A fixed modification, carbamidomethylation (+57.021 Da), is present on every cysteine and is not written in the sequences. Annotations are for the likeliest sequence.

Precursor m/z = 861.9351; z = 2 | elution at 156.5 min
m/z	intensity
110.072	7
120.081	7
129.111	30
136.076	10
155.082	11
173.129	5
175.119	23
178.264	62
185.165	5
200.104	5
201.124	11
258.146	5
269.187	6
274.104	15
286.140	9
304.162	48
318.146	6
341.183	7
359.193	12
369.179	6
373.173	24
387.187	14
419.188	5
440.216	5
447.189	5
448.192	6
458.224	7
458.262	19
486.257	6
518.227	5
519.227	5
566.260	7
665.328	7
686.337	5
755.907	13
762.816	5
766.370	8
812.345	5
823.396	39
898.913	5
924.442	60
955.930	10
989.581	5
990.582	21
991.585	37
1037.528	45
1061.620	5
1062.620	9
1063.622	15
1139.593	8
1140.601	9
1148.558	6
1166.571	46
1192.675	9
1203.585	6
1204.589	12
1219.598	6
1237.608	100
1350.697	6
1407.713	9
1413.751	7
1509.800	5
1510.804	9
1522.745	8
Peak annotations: 120.081 [F immonium], 173.129 [a2], 175.119 [y1], 201.124 [b2], 258.146 [internal-GTV], 274.104 [internal-TDG], 286.140 [internal-DGI], 304.162 [y2], 359.193 [internal-TGTV], 373.173 [b4], 387.187 [internal-TDGI], 419.188 [y3], 458.262 [a5], 486.257 [b5], 566.260 [y4], 665.328 [y5], 686.337 [b7], 766.370 [y6], 823.396 [y7], 924.442 [y8], 1037.528 [y9], 1139.593 [b12-H2O], 1140.601 [b12-H2O isotope], 1148.558 [y10-H2O], 1166.571 [y10], 1219.598 [y11-H2O], 1237.608 [y11], 1350.697 [y12], 1407.713 [y13], 1522.745 [y14]
Peptide call: VTDGIAELTGTVFDER
Assignment confidence: 99%
Competing matches: none in contention
Mods: none
Precursor error: +4.9 ppm
Intensity explained: 61%
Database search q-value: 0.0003
Protein match: Hypothetical conserved protein (RHE_PC00107, Q2K1F2)
Observed mass: 1721.856 Da
Order not fixed by the main ion series: V1-T2

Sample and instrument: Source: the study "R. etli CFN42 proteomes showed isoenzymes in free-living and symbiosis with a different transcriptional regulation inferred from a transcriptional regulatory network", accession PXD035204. The sample is from Rhizobium etli CFN 42. Sample details: strain: CFN42; material: free-living cells; setting: free-living culture; time: 6 h growth; medium: minimal medium with ammonium chloride and succinate. enzyme=trypsin. The measurements used LTQ as the mass spectrometer and HCD for fragmentation.